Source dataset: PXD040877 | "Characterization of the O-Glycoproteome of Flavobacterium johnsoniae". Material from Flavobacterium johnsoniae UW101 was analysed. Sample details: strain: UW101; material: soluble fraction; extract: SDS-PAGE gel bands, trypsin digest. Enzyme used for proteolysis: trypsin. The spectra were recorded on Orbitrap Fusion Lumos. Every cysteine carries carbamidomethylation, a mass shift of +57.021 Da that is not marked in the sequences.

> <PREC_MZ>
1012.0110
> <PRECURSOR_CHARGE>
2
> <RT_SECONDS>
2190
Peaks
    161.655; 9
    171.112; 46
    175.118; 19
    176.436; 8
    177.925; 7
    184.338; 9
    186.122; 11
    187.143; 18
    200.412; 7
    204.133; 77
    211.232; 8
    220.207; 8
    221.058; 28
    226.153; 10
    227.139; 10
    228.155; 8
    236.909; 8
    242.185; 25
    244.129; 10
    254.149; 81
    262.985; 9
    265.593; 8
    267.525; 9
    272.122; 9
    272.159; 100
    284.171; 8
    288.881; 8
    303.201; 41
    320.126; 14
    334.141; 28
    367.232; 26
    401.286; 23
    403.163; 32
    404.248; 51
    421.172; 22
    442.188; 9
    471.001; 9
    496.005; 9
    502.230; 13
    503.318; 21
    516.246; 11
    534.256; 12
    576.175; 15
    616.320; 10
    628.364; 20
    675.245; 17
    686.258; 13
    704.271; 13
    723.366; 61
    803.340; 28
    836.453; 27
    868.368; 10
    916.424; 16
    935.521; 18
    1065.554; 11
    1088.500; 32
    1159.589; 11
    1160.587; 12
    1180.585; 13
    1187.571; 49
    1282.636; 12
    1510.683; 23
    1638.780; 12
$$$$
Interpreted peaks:
b2	171.11
y2-18	186.12
y2	204.13
int(GM(diox))	221.06
int(LK)	242.19
int(KD)	244.13
b3-18	254.15
b3	272.16
y3	303.20
int(GM(diox)V)	320.13
int(IGM(diox))	334.14
b4-18	367.23
y4	404.25
int(GM(diox)VT)	421.17
y5	503.32
b6	628.36
y7	723.37
y8	836.45
y9	935.52
b10	1088.50
b11	1187.57
b12-18	1282.64
y14	1510.68
y15	1638.78
Ranking: {"GITLKDDTDEVIGM(diox)VTVGK": "85%"}
Modifications: dioxidation on M14
Formula: C85H147N21O33S
Precursor mass error: -5.8 ppm
Intensity explained: 64%
Backbone bonds with an ion: 12 of 18
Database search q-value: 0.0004
From protein: DNA gyrase subunit A (gyrA, A5FGR8)
Organism: Flavobacterium johnsoniae
Measured neutral mass: 2022.007 Da